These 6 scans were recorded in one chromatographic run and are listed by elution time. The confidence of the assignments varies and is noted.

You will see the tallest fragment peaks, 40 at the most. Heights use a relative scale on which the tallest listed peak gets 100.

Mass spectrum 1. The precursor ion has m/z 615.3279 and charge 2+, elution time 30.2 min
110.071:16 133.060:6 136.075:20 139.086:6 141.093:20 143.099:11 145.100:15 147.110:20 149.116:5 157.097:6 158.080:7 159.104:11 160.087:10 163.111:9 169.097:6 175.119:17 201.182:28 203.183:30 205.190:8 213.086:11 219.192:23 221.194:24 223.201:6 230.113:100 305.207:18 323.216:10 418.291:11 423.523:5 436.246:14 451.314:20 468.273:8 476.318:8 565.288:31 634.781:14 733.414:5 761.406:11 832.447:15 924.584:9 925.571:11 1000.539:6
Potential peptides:
  (itraq8)-MEPVAPAPN, 99%
Mods: an iTRAQ 8-plex tag on the N-terminus
Mass error: -1.3 ppm
Protein: Putative chondroadherin-like protein (C7M84_004348, A0A423TKQ5)
Ion assignments:
133.06 y1
230.11 y2
436.25 b1
565.29 b2
761.41 b4
832.45 b5
1000.54 b7
213.09 y2-NH3
733.41 a4
305.21 tag ion

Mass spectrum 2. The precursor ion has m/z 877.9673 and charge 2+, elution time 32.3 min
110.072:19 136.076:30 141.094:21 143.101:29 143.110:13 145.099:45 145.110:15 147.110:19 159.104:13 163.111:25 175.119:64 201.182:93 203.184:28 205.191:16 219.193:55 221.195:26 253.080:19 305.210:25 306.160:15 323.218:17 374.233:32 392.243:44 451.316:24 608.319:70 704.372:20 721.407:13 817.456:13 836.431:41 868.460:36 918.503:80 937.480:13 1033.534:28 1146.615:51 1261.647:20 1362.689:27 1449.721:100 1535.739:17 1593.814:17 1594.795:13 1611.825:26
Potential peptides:
  (itraq8)-STDLDTLSTNQVR at M+1, 99%
Mods: an iTRAQ 8-plex tag on the N-terminus
Protein: Leukotriene A-4 hydrolase (C7M84_005985, A0A3R7M967)
Ion assignments:
175.12 y1
704.37 y6
817.46 y7
918.50 y8
1033.53 y9
1146.62 y10
1261.65 y11
1362.69 y12
392.24 b1
608.32 b3
721.41 b4
836.43 b5
937.48 b6
868.46 parent-H2O++

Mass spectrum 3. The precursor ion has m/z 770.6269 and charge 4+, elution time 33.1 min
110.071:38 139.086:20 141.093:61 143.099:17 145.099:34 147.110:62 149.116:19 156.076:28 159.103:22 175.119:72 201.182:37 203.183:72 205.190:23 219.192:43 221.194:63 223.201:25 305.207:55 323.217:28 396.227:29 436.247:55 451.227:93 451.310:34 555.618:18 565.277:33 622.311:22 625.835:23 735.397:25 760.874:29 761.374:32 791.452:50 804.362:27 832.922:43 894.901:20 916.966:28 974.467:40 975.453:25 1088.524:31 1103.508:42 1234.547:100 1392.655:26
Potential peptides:
  (itraq8)-RDAYGQSDIEDSM(ox)IC(cam)AGVPEGGK(itraq8), 30%
Ion assignments:
451.31 y1
791.45 y5
396.23 y5++
894.90 b13++

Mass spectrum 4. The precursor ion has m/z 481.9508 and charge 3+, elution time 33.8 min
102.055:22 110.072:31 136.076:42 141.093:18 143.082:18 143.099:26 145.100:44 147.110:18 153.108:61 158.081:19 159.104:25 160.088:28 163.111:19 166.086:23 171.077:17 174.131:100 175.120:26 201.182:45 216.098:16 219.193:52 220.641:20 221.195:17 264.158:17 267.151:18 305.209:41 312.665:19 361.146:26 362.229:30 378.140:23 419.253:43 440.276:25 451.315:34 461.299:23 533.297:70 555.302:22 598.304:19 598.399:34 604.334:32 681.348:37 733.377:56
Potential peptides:
  (itraq8)-NNAEIK(itraq8)F, 98%
Mods: an iTRAQ 8-plex tag on the N-terminus and an iTRAQ 8-plex tag on K6
Mass error: -2.6 ppm
Protein: Leukotriene A-4 hydrolase (C7M84_005985, A0A3R7M967)
Ion assignments:
166.09 y1
419.25 b1
533.30 b2
604.33 b3
733.38 b4
102.06 immonium E
305.21 tag ion

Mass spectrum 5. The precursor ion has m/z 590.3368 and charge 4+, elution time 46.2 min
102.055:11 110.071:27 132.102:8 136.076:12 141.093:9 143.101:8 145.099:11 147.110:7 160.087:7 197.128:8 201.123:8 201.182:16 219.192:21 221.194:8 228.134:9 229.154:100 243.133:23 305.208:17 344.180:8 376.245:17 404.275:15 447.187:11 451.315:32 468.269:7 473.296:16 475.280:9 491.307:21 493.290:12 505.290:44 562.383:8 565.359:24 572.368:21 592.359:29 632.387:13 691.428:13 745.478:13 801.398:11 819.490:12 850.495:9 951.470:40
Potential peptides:
  (itraq8)-STVVQFSNIEVGDLNK(itraq8), 99%
Mods: an iTRAQ 8-plex tag on the N-terminus and an iTRAQ 8-plex tag on K16
Mass error: +5.5 ppm
Ion assignments:
451.32 y1
565.36 y2
850.50 y5
475.28 y6++
493.29 b2
592.36 b3
691.43 b4
819.49 b5
102.06 immonium E

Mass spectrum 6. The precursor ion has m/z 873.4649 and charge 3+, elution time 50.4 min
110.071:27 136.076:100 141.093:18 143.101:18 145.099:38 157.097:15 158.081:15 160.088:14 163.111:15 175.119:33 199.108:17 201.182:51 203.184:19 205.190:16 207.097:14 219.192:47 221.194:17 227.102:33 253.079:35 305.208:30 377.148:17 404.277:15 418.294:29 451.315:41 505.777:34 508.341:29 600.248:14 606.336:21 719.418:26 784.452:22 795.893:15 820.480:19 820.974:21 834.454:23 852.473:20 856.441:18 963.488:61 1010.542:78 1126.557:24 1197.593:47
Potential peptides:
  (itraq8)-TEAIDEYAINAIPEFEGK(itraq8), 99%
Mods: an iTRAQ 8-plex tag on the N-terminus and an iTRAQ 8-plex tag on K18
Mass error: -0.3 ppm
Ion assignments:
451.32 y1
508.34 y2
784.45 y4
1010.54 y6
505.78 y6++
606.34 b3
719.42 b4
834.45 b5
963.49 b6
1126.56 b7
1197.59 b8
199.11 internal-PE-CO
227.10 internal-PE
136.08 immonium Y

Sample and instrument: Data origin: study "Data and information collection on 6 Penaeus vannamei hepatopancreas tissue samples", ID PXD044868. Taxonomy: Penaeus vannamei. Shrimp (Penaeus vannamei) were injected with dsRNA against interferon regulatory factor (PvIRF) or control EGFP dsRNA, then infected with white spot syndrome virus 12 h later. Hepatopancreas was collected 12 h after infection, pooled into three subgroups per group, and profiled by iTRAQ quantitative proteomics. The sample: material: hepatopancreas; treatment: white spot syndrome virus infection; time: 12 h post infection. For digestion, trypsin was used. The spectra were recorded on Q Exactive HF.